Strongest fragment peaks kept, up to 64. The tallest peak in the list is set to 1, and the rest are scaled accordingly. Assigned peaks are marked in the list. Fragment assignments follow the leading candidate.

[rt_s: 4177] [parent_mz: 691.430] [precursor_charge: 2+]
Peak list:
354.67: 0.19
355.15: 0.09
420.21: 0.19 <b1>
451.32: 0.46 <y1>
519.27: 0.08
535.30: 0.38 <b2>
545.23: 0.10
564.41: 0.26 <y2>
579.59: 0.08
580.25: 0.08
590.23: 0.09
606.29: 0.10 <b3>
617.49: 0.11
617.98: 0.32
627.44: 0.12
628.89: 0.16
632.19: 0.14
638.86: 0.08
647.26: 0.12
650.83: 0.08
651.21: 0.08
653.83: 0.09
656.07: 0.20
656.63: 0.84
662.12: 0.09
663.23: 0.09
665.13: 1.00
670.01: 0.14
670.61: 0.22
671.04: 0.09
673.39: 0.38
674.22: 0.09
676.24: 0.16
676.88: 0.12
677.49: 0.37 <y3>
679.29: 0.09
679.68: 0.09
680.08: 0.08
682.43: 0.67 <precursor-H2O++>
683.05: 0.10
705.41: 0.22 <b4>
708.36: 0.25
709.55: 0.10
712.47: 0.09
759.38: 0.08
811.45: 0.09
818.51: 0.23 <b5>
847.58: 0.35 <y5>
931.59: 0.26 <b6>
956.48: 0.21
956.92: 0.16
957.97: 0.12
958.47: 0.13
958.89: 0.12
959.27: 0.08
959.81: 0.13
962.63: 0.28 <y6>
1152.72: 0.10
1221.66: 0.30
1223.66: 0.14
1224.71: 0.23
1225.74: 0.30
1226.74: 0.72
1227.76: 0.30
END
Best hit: (tmtpro)-DDAVLLK(tmtpro) [99%]
Molecular formula: C50[13C]14H110N10[15N]4O18
Calculated mass: 1380.8474 Da
Intensity explained: 29%
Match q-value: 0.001
Source protein: Putative membrane protein (KY5_2045, A0A291Q6F1)
Precursor neutral mass: 1380.845 Da

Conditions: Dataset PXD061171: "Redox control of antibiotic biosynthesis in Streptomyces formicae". The sample was prepared from Streptomyces formicae. Recorded for this sample: material: whole-cell biomass; medium: SFM agar; time: 5 days growth. Proteins were digested with trypsin. The peptide ions were fragmented by CID; the mass spectrometer was Orbitrap Eclipse. Fragment m/z values are accurate only to about 0.5.